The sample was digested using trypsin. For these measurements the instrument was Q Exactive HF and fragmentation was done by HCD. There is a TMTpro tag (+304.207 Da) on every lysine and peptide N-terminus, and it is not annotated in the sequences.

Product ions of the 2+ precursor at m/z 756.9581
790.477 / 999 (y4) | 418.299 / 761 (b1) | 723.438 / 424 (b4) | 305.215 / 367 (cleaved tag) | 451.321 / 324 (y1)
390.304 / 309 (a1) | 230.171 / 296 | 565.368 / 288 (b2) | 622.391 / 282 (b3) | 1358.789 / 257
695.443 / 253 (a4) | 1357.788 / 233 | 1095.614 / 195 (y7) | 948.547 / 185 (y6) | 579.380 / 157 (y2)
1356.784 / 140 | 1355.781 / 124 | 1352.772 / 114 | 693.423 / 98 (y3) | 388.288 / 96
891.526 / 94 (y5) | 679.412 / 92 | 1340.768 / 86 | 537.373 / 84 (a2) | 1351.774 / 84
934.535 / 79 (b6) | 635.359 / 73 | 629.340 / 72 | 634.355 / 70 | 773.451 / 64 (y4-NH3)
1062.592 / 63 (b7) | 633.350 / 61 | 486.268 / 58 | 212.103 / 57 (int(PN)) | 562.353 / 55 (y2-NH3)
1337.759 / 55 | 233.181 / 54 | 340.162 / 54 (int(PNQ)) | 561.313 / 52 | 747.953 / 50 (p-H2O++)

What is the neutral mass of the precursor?
Multiplying (m/z − 1.00728) by 2 gives a neutral mass of 1511.902 Da.

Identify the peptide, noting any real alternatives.
LFGTPNQK
Probability correct: 0.99